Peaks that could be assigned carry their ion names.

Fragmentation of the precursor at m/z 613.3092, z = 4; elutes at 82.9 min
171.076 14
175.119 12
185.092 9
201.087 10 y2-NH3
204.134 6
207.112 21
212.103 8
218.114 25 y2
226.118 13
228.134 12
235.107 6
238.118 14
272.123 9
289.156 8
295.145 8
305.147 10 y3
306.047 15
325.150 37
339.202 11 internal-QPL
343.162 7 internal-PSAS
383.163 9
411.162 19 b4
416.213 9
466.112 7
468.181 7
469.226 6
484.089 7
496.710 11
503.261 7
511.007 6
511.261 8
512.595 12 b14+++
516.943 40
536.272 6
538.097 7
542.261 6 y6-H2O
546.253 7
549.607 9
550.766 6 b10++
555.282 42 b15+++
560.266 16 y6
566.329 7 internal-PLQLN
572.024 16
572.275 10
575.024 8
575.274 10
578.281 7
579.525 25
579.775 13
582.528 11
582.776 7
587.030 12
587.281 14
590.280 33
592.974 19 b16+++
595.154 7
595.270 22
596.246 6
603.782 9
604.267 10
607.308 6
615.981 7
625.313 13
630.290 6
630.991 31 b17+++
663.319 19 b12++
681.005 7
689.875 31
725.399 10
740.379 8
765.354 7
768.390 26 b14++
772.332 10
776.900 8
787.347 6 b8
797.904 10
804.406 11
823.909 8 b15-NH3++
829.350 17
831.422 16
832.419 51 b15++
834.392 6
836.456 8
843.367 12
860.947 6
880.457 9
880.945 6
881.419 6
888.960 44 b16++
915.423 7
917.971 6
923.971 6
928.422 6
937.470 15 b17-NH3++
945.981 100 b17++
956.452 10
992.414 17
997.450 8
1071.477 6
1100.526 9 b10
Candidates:
1. GSEHPHAAQK(+57.02)PQPLQLNPSASAQ: 0.50
2. GSEHPH(+57.02)AAQKPQPLQLNPSASAQ: 0.15
3. GSEH(+57.02)PHAAQKPQPLQLNPSASAQ: 0.05
4. something else: 0.30

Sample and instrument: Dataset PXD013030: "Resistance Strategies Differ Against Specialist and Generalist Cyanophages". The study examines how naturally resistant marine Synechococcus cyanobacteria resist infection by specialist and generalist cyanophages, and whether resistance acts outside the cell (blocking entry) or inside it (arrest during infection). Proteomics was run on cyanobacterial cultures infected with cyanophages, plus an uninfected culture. The peptides result from digestion with trypsin. Run on Q Exactive, fragmented with HCD.